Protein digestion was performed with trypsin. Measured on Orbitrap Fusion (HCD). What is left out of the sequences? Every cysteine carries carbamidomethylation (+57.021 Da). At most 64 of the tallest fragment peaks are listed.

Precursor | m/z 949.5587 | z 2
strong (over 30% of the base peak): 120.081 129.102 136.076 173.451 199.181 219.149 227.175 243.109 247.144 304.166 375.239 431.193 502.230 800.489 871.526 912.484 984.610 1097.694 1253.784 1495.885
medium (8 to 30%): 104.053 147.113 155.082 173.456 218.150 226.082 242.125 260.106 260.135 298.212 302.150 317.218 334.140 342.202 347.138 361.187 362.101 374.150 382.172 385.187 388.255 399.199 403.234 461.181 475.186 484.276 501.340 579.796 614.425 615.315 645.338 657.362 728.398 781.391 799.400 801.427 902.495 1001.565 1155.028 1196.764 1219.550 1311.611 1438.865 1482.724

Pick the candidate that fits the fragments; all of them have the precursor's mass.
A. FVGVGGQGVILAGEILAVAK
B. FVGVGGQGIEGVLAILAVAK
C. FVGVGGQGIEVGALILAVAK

A, i.e. FVGVGGQGVILAGEILAVAK.

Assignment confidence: 0.99
Peaks accounted for: y1+ at 147.113; y2+ at 218.150; y3+ at 317.218; y4+ at 388.255; y5+ at 501.340; y6+ at 614.425; y8+ at 800.489; y9+ at 871.526; y10+ at 984.610; y11+ at 1097.694; y12+ at 1196.764; y13+ at 1253.784; y15+ at 1438.865; y16+ at 1495.885; b2+ at 247.144; b3+ at 304.166; b4+ at 403.234; b7+ at 645.338; b9+ at 801.427; y1-H2O+ at 129.102; a2+ at 219.149; a4+ at 375.239; internal-IL-CO at 199.181; internal-IL at 227.175; internal-GGQ at 243.109; internal-ILA at 298.212; imm F at 120.081